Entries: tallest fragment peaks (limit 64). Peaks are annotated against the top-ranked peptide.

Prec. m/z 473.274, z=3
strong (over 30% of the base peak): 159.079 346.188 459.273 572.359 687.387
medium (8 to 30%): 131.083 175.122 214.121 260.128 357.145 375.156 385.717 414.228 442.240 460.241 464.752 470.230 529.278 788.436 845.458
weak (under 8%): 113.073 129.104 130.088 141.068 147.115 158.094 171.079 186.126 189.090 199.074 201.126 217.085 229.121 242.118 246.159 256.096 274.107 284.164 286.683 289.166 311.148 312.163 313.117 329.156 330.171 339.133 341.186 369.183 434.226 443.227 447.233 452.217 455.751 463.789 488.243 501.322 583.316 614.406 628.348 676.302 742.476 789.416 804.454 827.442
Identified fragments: y1 (147.115); y8 (804.454); b2 (229.121); b3 (330.171); y1-NH3 (130.088); b4-H2O (369.183); a2 (201.126)
Likeliest peptide: LDTGKVTGTVEVAK (fairly confident, 85%); or something unlisted (doubtful, 15%)
Mods: none
Chemical formula: C61H108N16O22
Matched intensity: 3%
Bonds covered: 4 of 13
Protein: Polymer-forming cytoskeletal protein (RAK27_12920, A0AAW9JY52)
Location: 173-186
Taxon: Carnobacterium maltaromaticum
Neutral mass: 1416.800 Da

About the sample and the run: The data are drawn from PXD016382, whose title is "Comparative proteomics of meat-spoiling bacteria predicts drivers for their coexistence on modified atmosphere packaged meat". Sample conditions: material: bacterial cells; medium: meat simulation medium; time: exponential growth phase. Enzyme used for proteolysis: trypsin. MS2 spectra: HCD, acquired on Q Exactive HF-X.